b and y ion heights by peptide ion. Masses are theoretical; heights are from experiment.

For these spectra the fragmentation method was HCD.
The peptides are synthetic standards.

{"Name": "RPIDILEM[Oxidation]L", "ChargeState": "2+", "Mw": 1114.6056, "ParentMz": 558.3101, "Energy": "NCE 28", "ions": [[132.102, 90, "y1"], [254.161, 20, "b2"], [279.137, 490, "y2"], [354.724, 60, "b6(2+)"], [367.245, 50, "b3"], [408.180, 80, "y3"], [419.245, 200, "b7(2+)"], [482.272, 170, "b4"], [492.763, 220, "b8(2+)"], [521.264, 40, "y4"], [595.356, 380, "b5"], [708.440, 759, "b6"], [837.483, 999, "b7"], [984.518, 240, "b8"]]}

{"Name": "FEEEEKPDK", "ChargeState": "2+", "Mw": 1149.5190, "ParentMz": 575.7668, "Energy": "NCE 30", "ions": [[147.113, 150, "y1"], [262.140, 50, "y2"], [277.118, 709, "b2"], [359.193, 390, "y3"], [406.161, 110, "b3"], [437.711, 140, "y7(2+)"], [487.287, 180, "y4"], [502.233, 220, "y8(2+)"], [535.203, 50, "b4"], [616.330, 160, "y5"], [664.246, 70, "b5"], [745.373, 260, "y6"], [792.341, 20, "b6"], [874.415, 999, "y7"], [1003.458, 250, "y8"], [1004.421, 170, "b8"]]}

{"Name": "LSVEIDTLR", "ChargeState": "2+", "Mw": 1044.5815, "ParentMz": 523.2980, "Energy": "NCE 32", "ions": [[175.119, 120, "y1"], [201.123, 659, "b2"], [288.203, 50, "y2"], [300.192, 40, "b3"], [309.184, 10, "y5(2+)"], [389.251, 350, "y3"], [423.240, 50, "y7(2+)"], [429.234, 90, "b4"], [504.278, 460, "y4"], [617.362, 829, "y5"], [746.404, 999, "y6"], [845.473, 579, "y7"], [932.505, 509, "y8"]]}

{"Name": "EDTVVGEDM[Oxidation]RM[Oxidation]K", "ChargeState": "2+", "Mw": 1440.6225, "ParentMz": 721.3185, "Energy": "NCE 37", "ions": [[147.113, 26, "y1"], [245.077, 539, "b2"], [294.148, 26, "y2"], [346.124, 999, "b3"], [445.193, 315, "b4"], [449.691, 105, "y7(2+)"], [450.249, 39, "y3"], [499.226, 158, "y8(2+)"], [544.261, 39, "b5"], [548.760, 53, "y9(2+)"], [597.285, 210, "y4"], [599.284, 79, "y10(2+)"], [712.312, 105, "y5"], [841.354, 66, "y6"], [898.376, 565, "y7"], [997.444, 329, "y8"], [1096.513, 39, "y9"]]}

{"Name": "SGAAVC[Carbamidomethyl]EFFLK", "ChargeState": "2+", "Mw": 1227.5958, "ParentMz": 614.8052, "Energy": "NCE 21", "ions": [[145.061, 110, "b2"], [147.113, 130, "y1"], [216.098, 450, "b3"], [260.197, 100, "y2"], [287.135, 579, "b4"], [386.203, 390, "b5"], [407.265, 110, "y3"], [422.207, 20, "y6(2+)"], [471.741, 70, "y7(2+)"], [507.260, 120, "y8(2+)"], [542.778, 180, "y9(2+)"], [546.234, 50, "b6"], [554.334, 80, "y4"], [571.289, 40, "y10(2+)"], [675.277, 30, "b7"], [683.376, 120, "y5"], [822.345, 50, "b8"], [843.407, 999, "y6"], [942.475, 609, "y7"], [969.413, 40, "b9"], [1013.512, 310, "y8"], [1082.498, 60, "b10"], [1084.550, 40, "y9"]]}

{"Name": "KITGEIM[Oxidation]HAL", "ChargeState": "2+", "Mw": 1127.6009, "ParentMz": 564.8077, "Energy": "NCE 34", "ions": [[132.102, 136, "y1"], [203.139, 227, "y2"], [242.186, 454, "b2"], [340.198, 999, "y3"], [343.234, 136, "b3"], [395.212, 45, "b7(2+)"], [463.742, 908, "b8(2+)"], [487.233, 272, "y4"], [499.260, 363, "b9(2+)"], [529.298, 136, "b5"], [600.317, 136, "y5"], [642.382, 182, "b6"], [729.360, 45, "y6"], [786.381, 182, "y7"], [789.417, 409, "b7"], [887.429, 727, "y8"], [926.476, 45, "b8"], [1000.513, 182, "y9"]]}

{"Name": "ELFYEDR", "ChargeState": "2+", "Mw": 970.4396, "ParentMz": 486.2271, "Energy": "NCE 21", "ions": [[175.119, 50, "y1"], [243.134, 300, "b2"], [290.146, 230, "y2"], [291.630, 70, "y4(2+)"], [365.164, 799, "y5(2+)"], [390.202, 50, "b3"], [419.188, 679, "y3"], [421.706, 30, "y6(2+)"], [582.252, 999, "y4"], [729.320, 789, "y5"], [842.404, 10, "y6"]]}

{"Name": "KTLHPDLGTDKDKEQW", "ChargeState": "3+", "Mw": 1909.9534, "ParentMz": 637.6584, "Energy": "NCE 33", "ions": [[205.097, 791, "y1"], [230.150, 146, "b2"], [333.156, 187, "y2"], [343.234, 125, "b3"], [346.690, 416, "b6(2+)"], [403.232, 83, "b7(2+)"], [417.211, 104, "y6(2+)"], [431.743, 62, "b8(2+)"], [462.198, 21, "y3"], [474.725, 42, "y7(2+)"], [480.293, 999, "b4"], [525.249, 62, "y8(2+)"], [539.780, 42, "b10(2+)"], [553.759, 62, "y9(2+)"], [590.293, 104, "y4"], [610.301, 229, "y10(2+)"], [661.341, 62, "b12(2+)"], [667.815, 42, "y11(2+)"], [692.373, 208, "b6"], [705.320, 146, "y5"], [716.341, 416, "y12(2+)"], [725.388, 62, "b13(2+)"], [784.871, 125, "y13(2+)"], [789.910, 104, "b14(2+)"], [805.457, 42, "b7"], [833.415, 125, "y6"], [841.413, 62, "y14(2+)"], [853.939, 83, "b15(2+)"], [862.478, 62, "b8"], [891.936, 104, "y15(2+)"], [948.442, 83, "y7"], [1049.490, 21, "y8"], [1078.553, 42, "b10"], [1106.511, 83, "y9"], [1219.595, 21, "y10"]]}

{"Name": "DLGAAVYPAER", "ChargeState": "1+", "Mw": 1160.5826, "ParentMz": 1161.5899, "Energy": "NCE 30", "ions": [[175.119, 380, "y1"], [286.140, 70, "b3"], [357.177, 60, "b4"], [428.214, 250, "b5"], [472.251, 250, "y4"], [527.282, 190, "b6"], [635.315, 100, "y5"], [690.346, 70, "b7"], [876.457, 40, "y8"], [933.479, 50, "y9"], [1046.563, 999, "y10"]]}

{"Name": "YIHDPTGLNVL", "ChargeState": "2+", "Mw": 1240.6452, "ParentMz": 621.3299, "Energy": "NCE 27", "ions": [[132.102, 70, "y1"], [231.170, 170, "y2"], [277.155, 10, "b2"], [345.213, 20, "y3"], [414.214, 50, "b3"], [449.227, 110, "b8(2+)"], [483.256, 30, "y9(2+)"], [506.248, 539, "b9(2+)"], [529.241, 120, "b4"], [555.783, 260, "b10(2+)"], [626.293, 10, "b5"], [713.419, 20, "y7"], [727.341, 90, "b6"], [784.362, 170, "b7"], [897.446, 350, "b8"], [1011.489, 999, "b9"], [1110.558, 120, "b10"]]}

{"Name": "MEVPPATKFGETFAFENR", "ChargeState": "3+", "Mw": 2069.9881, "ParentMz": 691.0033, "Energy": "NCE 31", "ions": [[175.119, 20, "y1"], [261.090, 629, "b2"], [283.140, 10, "y4(2+)"], [289.162, 70, "y2"], [360.159, 120, "b3"], [418.204, 20, "y3"], [565.273, 140, "y4"], [636.310, 140, "y5"], [673.330, 20, "y11(2+)"], [723.854, 40, "y12(2+)"], [759.373, 40, "y13(2+)"], [783.378, 60, "y6"], [807.899, 310, "y14(2+)"], [856.426, 999, "y15(2+)"], [884.426, 80, "y7"], [905.960, 40, "y16(2+)"], [1013.469, 20, "y8"], [1070.490, 130, "y9"], [1217.559, 120, "y10"], [1345.654, 10, "y11"], [1446.701, 20, "y12"]]}

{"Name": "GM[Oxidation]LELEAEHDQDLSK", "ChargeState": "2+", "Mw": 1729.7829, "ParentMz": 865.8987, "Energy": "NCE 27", "ions": [[147.113, 174, "y1"], [205.064, 608, "b2"], [234.145, 565, "y2"], [318.148, 391, "b3"], [347.229, 348, "y3"], [447.191, 391, "b4"], [462.256, 174, "y4"], [560.275, 174, "b5"], [590.314, 304, "y5"], [642.807, 261, "y11(2+)"], [689.317, 174, "b6"], [705.341, 348, "y6"], [707.328, 304, "y12(2+)"], [760.355, 87, "b7"], [763.870, 869, "y13(2+)"], [792.846, 87, "b14(2+)"], [837.388, 87, "y14(2+)"], [842.400, 695, "y7"], [889.397, 87, "b8"], [971.443, 521, "y8"], [1026.456, 130, "b9"], [1042.480, 999, "y9"], [1141.483, 174, "b10"], [1171.523, 912, "y10"], [1284.607, 869, "y11"], [1384.568, 261, "b12"], [1413.649, 391, "y12"], [1497.653, 261, "b13"], [1526.733, 217, "y13"], [1584.685, 87, "b14"]]}

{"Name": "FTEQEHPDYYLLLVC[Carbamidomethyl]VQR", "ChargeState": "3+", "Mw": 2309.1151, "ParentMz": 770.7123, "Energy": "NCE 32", "ions": [[175.119, 120, "y1"], [249.123, 60, "b2"], [303.178, 90, "y2"], [331.176, 30, "y5(2+)"], [402.246, 130, "y3"], [562.277, 699, "y4"], [574.238, 50, "b9(2+)"], [582.334, 10, "y9(2+)"], [635.267, 20, "b5"], [655.770, 70, "b10(2+)"], [661.345, 999, "y5"], [712.312, 60, "b11(2+)"], [772.326, 160, "b6"], [774.429, 879, "y6"], [887.513, 519, "y7"], [984.406, 60, "b8"], [1000.597, 120, "y8"], [1031.507, 50, "y16(2+)"], [1082.031, 40, "y17(2+)"], [1147.469, 160, "b9"], [1310.532, 330, "b10"], [1326.724, 20, "y10"], [1423.616, 280, "b11"], [1536.701, 110, "b12"], [1538.804, 100, "y12"]]}